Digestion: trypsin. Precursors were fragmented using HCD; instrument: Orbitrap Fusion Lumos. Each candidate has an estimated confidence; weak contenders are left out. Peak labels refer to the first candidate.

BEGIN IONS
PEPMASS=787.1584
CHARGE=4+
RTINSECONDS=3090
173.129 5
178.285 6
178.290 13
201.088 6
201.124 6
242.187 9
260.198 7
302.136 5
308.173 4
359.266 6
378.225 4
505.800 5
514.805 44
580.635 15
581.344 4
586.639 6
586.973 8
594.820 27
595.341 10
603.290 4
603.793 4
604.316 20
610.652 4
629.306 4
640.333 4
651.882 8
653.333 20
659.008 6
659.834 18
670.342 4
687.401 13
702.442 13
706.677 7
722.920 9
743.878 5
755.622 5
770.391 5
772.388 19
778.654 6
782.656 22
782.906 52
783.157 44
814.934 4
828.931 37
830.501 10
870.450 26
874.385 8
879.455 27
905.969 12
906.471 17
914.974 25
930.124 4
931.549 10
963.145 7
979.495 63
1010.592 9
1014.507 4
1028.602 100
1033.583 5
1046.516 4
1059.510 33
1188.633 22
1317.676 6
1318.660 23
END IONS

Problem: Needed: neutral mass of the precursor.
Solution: Subtract 1.00728 from the m/z and multiply the result by 4: 3144.604 Da.

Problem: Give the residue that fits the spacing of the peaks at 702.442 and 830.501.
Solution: The difference is 128.059, which corresponds to glutamine (Q), residue mass 128.059.

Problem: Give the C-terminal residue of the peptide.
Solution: K, lysine.

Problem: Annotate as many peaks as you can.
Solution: y9 at 1028.60, b19++ at 979.50, prec-NH3++++ at 782.91, y9++ at 514.81, prec-NH3++++ isotope at 783.16, b16++ at 828.93, b20++ at 1059.51, y10++ at 594.82, b17++ at 879.46, b17-H2O++ at 870.45, b18++ at 914.97, b12 at 1318.66, prec-H2O++++ at 782.66, y10 at 1188.63, b19+++ at 653.33, b15++ at 772.39, b12++ at 659.83, b18-H2O++ isotope at 906.47, y6 at 702.44, b18-H2O++ at 905.97, y8 at 931.55, y7 at 830.50, y2-H2O at 242.19, y9-H2O at 1010.59, b17+++ isotope at 586.97, y2 at 260.20, b20+++ at 706.68, b17+++ at 586.64, y11 at 1317.68, y3 at 359.27, b2 at 201.12, int(AE) at 201.09, int(TAE) at 302.14, b14++ at 743.88, a2 at 173.13, y9-H2O++ at 505.80, b6 at 629.31, b11++ isotope at 603.79, b11++ at 603.29, int(PTQTEI) at 670.34

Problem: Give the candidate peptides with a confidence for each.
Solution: SLGFSHPVDHQLPAGITAEC(cam)PTQTEIVLK
Estimated probability: 0.99

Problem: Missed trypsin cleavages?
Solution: No site was missed.

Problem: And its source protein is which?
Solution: Large ribosomal subunit protein uL6 (rplF, P0AG57), residues 106 to 134.

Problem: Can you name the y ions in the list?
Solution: y2, y3, y6, y7, y8, y9, y10 and y11.